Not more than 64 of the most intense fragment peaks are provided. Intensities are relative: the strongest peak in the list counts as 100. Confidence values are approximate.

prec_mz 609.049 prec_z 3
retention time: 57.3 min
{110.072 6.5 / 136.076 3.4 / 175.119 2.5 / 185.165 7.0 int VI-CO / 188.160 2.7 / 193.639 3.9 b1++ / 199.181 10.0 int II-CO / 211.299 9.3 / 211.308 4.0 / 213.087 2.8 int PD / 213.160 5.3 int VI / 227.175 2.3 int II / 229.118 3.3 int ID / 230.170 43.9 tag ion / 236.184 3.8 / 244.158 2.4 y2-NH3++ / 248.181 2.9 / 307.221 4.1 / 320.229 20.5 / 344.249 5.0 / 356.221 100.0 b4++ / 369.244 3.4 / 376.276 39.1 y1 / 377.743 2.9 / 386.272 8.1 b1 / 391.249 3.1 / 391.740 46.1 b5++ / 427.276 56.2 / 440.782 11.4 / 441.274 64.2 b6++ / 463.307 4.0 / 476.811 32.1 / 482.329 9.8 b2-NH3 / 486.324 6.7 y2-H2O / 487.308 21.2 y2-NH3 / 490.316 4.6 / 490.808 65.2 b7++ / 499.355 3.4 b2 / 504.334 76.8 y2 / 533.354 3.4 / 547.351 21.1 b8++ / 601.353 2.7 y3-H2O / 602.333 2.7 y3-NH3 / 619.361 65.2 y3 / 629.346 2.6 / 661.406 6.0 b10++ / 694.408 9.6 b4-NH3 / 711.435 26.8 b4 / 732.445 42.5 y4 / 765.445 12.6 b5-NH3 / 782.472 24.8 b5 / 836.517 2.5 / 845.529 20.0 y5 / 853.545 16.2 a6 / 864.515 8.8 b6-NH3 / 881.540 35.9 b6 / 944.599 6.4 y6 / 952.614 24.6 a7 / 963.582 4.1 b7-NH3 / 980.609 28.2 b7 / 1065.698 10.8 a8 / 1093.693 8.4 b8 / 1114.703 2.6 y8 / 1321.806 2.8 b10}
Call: (+229.16)-RLPDAVVIIDQK(+229.16) [99%]
Modified residues: a TMT 6/10/11-plex tag on the N-terminus and a TMT 6/10/11-plex tag on K12 | Molecular formula: C77[13C]8H147N19[15N]2O22 | Theoretical neutral mass: 1824.1239 Da | Matched intensity: 83% | Measured neutral mass: 1824.125 Da | Stretches of unproven order: P3-D4

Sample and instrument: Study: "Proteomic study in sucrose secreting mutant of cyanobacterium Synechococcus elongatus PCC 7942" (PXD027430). The sample under study is from Synechococcus elongatus PCC 7942 = FACHB-805. Experimental condition: strain: PCC 7942. For digestion, trypsin was used. Source instrument: Q Exactive HF.